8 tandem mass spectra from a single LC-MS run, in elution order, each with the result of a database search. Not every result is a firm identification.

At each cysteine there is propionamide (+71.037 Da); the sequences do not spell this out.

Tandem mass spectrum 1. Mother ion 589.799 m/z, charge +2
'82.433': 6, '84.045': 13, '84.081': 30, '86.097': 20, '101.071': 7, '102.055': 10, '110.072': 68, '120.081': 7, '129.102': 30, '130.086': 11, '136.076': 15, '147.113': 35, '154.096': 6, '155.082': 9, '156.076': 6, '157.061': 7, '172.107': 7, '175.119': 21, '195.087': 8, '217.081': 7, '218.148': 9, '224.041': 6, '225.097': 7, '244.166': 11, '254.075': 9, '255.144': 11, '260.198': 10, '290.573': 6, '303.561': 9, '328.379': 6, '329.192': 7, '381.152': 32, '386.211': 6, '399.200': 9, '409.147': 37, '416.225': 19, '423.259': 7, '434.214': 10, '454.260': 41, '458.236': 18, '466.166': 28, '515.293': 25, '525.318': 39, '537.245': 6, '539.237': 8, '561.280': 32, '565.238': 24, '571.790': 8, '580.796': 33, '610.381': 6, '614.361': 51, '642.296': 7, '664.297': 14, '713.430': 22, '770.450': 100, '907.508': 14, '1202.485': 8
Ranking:
#1 [Formyl]-QDHGVVVSGPR | probable, 90%
Bonds covered: 9 of 10
From protein: Cadherin-16 (CDH16, Q5E9G7)
Order not shown by the fragments: G9-P10
Annotated peaks:
| m/z | ion |
|---|---|
| 175.119 | y1+ |
| 329.192 | y3+ |
| 416.225 | y4+ |
| 515.293 | y5+ |
| 614.361 | y6+ |
| 713.430 | y7+ |
| 770.450 | y8+ |
| 907.508 | y9+ |
| 454.260 | y9++ |
| 157.061 | b1+ |
| 409.147 | b3+ |
| 466.166 | b4+ |
| 565.238 | b5+ |
| 664.297 | b6+ |
| 255.144 | y2-NH3+ |
| 399.200 | y4-NH3+ |
| 254.075 | b2-H2O+ |
| 381.152 | a3+ |
| 537.245 | a5+ |
| 580.796 | precursor-H2O++ |
| 155.082 | internal GP |
| 195.087 | internal HG |
| 84.045 | immonium Q-NH3 |
| 101.071 | immonium Q |
| 110.072 | immonium H |

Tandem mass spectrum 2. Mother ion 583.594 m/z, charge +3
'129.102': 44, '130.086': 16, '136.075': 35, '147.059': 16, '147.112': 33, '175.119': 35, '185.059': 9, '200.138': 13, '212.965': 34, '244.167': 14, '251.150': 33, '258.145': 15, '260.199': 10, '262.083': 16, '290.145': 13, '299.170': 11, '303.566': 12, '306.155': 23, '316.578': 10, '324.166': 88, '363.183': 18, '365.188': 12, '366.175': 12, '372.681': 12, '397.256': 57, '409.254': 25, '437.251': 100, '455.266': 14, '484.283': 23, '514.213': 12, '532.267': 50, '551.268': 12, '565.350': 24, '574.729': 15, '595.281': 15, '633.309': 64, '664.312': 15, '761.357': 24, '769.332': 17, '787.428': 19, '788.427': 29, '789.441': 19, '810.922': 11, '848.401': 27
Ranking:
#1 NIHETCMSQTGWNR picked at isotope +1 | confident, 99%
Bonds covered: 8 of 13
Order not shown by the fragments: N1-H3, E4-T5, G11-N13
Annotated peaks:
| m/z | ion |
|---|---|
| 175.119 | y1+ |
| 532.267 | y4+ |
| 633.309 | y5+ |
| 761.357 | y6+ |
| 848.401 | y7+ |
| 365.188 | b3+ |
| 595.281 | b5+ |
| 769.332 | b6+ |
| 372.681 | y6-NH3++ |
| 200.138 | a2+ |

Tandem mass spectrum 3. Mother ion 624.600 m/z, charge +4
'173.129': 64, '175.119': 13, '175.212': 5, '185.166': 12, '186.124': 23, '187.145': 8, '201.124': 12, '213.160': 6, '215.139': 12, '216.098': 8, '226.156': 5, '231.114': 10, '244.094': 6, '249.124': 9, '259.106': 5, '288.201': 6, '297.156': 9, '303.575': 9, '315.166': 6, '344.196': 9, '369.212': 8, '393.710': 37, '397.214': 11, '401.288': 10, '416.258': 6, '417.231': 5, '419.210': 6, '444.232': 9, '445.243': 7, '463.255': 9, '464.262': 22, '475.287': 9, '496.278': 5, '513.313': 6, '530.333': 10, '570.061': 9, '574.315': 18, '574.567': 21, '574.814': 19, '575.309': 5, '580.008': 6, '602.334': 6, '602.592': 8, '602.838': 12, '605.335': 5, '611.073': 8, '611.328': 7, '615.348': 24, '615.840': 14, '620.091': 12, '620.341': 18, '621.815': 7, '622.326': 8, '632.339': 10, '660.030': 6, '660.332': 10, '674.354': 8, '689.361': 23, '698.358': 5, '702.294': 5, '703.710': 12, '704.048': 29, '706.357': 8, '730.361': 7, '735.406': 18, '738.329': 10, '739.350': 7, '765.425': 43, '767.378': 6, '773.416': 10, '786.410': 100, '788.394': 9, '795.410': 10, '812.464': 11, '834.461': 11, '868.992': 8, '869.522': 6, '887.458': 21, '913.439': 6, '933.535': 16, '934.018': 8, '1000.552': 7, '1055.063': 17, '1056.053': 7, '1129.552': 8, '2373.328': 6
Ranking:
#1 SLGKDQEIVRPLEKENQELLR picked at isotope +1 | probable, 90%
Bonds covered: 10 of 20
From protein: Nestin (NES, A0AAA9SDR8)
Order not shown by the fragments: G3-K4, D5-Q6, V9-Q17
Annotated peaks:
| m/z | ion |
|---|---|
| 175.119 | y1+ |
| 288.201 | y2+ |
| 401.288 | y3+ |
| 530.333 | y4+ |
| 812.464 | y13++ |
| 868.992 | y14++ |
| 933.535 | y15++ |
| 1055.063 | y17++ |
| 703.710 | y17+++ |
| 765.425 | y19+++ |
| 574.315 | y19++++ |
| 602.592 | y20++++ |
| 201.124 | b2+ |
| 315.166 | b6++ |
| 513.313 | y4-NH3+ |
| 369.212 | b4-NH3+ |
| 173.129 | a2+ |
| 620.091 | precursor-NH3++++ |
| 574.567 | y19++++ 13C |
| 574.814 | y19++++ 13C2 |
| 602.838 | y20++++ 13C |
| 620.341 | precursor-NH3++++ 13C |
| 704.048 | y17+++ 13C |

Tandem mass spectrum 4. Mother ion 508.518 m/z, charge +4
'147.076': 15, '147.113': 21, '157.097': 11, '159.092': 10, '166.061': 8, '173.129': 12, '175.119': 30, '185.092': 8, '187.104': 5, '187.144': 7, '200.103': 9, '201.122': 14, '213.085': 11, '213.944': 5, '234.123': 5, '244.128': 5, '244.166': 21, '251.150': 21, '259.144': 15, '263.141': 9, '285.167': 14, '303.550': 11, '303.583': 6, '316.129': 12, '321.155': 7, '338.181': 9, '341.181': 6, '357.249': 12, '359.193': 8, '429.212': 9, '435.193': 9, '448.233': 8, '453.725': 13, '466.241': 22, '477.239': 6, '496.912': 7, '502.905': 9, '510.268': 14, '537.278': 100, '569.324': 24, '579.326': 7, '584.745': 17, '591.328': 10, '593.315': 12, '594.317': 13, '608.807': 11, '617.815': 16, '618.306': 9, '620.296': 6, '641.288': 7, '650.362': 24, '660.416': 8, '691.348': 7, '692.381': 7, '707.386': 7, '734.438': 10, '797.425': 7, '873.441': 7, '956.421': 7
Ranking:
#1 IHKPDPW[Dioxidation]LSQFLAQYR | probable, 85%
Bonds covered: 10 of 15
From protein: Peroxisomal bifunctional enzyme (EHHADH, A0AAA9SND8)
Order not shown by the fragments: I1-H2, K3-D5, P6-W7, S9-Q10
Annotated peaks:
| m/z | ion |
|---|---|
| 175.119 | y1+ |
| 338.181 | y2+ |
| 466.241 | y3+ |
| 537.278 | y4+ |
| 650.362 | y5+ |
| 797.425 | y6+ |
| 251.150 | b2+ |
| 591.328 | b5+ |
| 453.725 | b7++ |
| 510.268 | b8++ |
| 617.815 | b10++ |
| 691.348 | b11++ |
| 321.155 | y2-NH3+ |
| 448.233 | y3-H2O+ |
| 608.807 | b10-H2O++ |
| 173.129 | internal LS-CO |
| 185.092 | internal PD-CO |
| 200.103 | internal AQ |
| 201.122 | internal LS |
| 213.085 | internal PD |
| 316.129 | internal PW[Dioxidation] |
| 341.181 | internal KPD |
| 429.212 | internal PW[Dioxidation]L |
| 641.288 | internal PDPW[Dioxidation]L |
| 159.092 | immonium W |

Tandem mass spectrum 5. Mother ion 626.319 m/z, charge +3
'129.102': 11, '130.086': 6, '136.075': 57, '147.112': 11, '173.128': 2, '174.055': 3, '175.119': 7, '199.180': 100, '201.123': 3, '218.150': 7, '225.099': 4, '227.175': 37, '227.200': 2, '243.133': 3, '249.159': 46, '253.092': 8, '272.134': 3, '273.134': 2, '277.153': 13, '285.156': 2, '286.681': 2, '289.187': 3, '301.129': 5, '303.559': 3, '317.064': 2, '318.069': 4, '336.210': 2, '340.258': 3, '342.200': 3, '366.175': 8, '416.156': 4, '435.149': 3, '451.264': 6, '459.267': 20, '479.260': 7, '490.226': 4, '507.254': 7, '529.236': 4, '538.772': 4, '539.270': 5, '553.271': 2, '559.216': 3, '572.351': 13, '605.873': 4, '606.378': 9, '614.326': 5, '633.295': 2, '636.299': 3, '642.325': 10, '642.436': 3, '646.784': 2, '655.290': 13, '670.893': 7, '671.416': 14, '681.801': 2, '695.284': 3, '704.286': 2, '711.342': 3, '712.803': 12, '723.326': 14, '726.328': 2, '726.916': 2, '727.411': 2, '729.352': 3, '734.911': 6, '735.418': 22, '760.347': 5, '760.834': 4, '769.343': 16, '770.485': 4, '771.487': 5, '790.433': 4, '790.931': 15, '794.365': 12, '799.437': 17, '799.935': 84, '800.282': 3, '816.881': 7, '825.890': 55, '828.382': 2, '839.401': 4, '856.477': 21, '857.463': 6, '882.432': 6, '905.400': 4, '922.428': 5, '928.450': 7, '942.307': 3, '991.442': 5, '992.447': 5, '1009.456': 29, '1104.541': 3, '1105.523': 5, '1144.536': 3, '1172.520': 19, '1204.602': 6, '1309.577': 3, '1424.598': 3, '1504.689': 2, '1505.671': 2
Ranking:
#1 LIILDHYSQASEW[Dioxidation]AAK | probable, 90%
Bonds covered: 15 of 15
Order not shown by the fragments: none
Annotated peaks:
| m/z | ion |
|---|---|
| 147.112 | y1+ |
| 218.150 | y2+ |
| 289.187 | y3+ |
| 507.254 | y4+ |
| 636.299 | y5+ |
| 723.326 | y6+ |
| 794.365 | y7+ |
| 922.428 | y8+ |
| 1009.456 | y9+ |
| 1172.520 | y10+ |
| 1309.577 | y11+ |
| 655.290 | y11++ |
| 1424.598 | y12+ |
| 712.803 | y12++ |
| 769.343 | y13++ |
| 825.890 | y14++ |
| 882.432 | y15++ |
| 227.175 | b2+ |
| 340.258 | b3+ |
| 129.102 | y1-H2O+ |
| 130.086 | y1-NH3+ |
| 201.123 | y2-NH3+ |
| 490.226 | y4-NH3+ |
| 905.400 | y8-NH3+ |
| 991.442 | y9-H2O+ |
| 646.784 | y11-NH3++ |
| 704.286 | y12-NH3++ |
| 760.347 | y13-H2O++ |
| 760.834 | y13-NH3++ |
| 816.881 | y14-H2O++ |
| 199.180 | a2+ |
| 225.099 | internal DH-CO |
| 253.092 | internal DH |
| 273.134 | internal HY-CO |
| 301.129 | internal HY |
| 342.200 | internal ILD |
| 366.175 | internal LDH |
| 416.156 | internal DHY |
| 435.149 | internal SEW[Dioxidation] |
| 479.260 | internal ILDH |
| 529.236 | internal LDHY |
| 136.075 | immonium Y |
| 992.447 | y9-H2O+ 13C |

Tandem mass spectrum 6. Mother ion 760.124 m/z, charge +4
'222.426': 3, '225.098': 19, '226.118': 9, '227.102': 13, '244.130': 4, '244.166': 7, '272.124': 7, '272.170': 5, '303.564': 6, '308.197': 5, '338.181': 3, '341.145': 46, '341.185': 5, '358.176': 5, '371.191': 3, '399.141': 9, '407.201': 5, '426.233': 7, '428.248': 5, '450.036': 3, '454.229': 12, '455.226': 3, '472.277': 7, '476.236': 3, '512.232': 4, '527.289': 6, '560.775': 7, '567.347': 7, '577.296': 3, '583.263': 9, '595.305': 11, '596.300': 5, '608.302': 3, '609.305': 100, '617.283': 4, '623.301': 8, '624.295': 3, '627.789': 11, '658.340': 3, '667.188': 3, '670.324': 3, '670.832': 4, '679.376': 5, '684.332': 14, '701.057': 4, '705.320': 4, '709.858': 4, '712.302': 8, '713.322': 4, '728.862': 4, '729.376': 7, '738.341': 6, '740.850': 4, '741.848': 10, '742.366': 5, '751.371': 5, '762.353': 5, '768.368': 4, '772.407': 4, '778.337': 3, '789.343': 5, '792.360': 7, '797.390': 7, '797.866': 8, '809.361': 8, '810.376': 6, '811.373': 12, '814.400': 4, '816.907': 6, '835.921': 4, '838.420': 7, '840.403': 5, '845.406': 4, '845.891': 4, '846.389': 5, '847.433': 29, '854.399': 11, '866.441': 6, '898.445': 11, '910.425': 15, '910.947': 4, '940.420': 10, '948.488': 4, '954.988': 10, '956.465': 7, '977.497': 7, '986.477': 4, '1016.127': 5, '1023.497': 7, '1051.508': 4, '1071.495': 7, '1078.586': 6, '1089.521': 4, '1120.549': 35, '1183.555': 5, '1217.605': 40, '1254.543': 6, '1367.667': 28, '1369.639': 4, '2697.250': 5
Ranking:
#1 SHCIAEVEKDAIPENLPPLTADFAE[Methyl]DK | probable, 85%
Bonds covered: 20 of 26
From protein: Albumin (ALB, P02769)
Order not shown by the fragments: S1-H2, K9-D10, P13-E14, A24-K27
Annotated peaks:
| m/z | ion |
|---|---|
| 476.236 | y4+ |
| 623.301 | y5+ |
| 738.341 | y6+ |
| 809.361 | y7+ |
| 910.425 | y8+ |
| 1023.497 | y9+ |
| 1120.549 | y10+ |
| 560.775 | y10++ |
| 1217.605 | y11+ |
| 609.305 | y11++ |
| 835.921 | y15++ |
| 225.098 | b2+ |
| 399.141 | b3+ |
| 512.232 | b4+ |
| 583.263 | b5+ |
| 712.302 | b6+ |
| 811.373 | b7+ |
| 940.420 | b8+ |
| 1183.555 | b10+ |
| 627.789 | b11++ |
| 1367.667 | b12+ |
| 684.332 | b12++ |
| 797.390 | b14++ |
| 854.399 | b15++ |
| 910.947 | b16++ |
| 244.130 | y2-H2O+ |
| 1051.508 | b9-NH3+ |
| 845.406 | b15-H2O++ |
| 845.891 | b15-NH3++ |
| 227.102 | internal PE |
| 308.197 | internal LPP |
| 341.145 | internal PEN |
| 428.248 | internal KDAI |
| 454.229 | internal IPEN |
| 595.305 | internal PPLTAD |
| 846.389 | b15-NH3++ 13C |

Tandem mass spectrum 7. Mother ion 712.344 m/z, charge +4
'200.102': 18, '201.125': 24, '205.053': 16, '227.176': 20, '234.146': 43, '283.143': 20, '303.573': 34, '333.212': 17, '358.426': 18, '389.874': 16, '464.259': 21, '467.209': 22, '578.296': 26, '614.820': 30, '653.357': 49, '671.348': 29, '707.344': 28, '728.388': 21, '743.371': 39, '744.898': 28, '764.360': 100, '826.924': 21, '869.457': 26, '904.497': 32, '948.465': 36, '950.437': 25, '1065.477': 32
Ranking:
#1 KPDQAIKGDQFLFYEDWGENMVSK picked at isotope +1 | probable, 90%
Bonds covered: 11 of 23
From protein: Acylamino-acid-releasing enzyme (APEH, P80227)
Order not shown by the fragments: K1-I6, K7-F11, L12-F13, Y14-E15, S23-K24
Annotated peaks:
| m/z | ion |
|---|---|
| 234.146 | y2+ |
| 333.212 | y3+ |
| 464.259 | y4+ |
| 578.296 | y5+ |
| 707.344 | y6+ |
| 764.360 | y7+ |
| 950.437 | y8+ |
| 1065.477 | y9+ |
| 653.357 | b6+ |
| 614.820 | b11++ |
| 744.898 | b13++ |
| 948.465 | b16++ |
| 467.209 | y8-NH3++ |
| 200.102 | internal QA |

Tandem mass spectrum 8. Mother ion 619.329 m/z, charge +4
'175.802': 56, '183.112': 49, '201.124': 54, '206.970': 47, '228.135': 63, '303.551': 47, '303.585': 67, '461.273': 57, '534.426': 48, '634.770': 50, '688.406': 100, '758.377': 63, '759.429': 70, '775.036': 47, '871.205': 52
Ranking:
#1 ISELDAFLKEPDLNEANLSNLK picked at isotope +1 | possible, 60%
Annotated peaks:
| m/z | ion |
|---|---|
| 461.273 | y4+ |
| 688.406 | y6+ |
| 759.429 | y7+ |
| 201.124 | b2+ |
| 183.112 | b2-H2O+ |
| 758.377 | b7-H2O+ |
| 228.135 | internal LN |

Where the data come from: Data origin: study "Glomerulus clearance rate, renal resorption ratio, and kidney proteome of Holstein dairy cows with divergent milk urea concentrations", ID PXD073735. Species: Bos taurus. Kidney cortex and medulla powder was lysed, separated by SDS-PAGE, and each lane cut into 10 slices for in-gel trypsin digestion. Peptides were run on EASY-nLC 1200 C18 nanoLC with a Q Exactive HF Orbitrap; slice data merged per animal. Sample details: strain: German Holstein; material: kidney cortex and medulla; medium: total mixed ration, 15% crude protein. Proteins were subjected to digestion with trypsin. Data acquired on Q Exactive HF.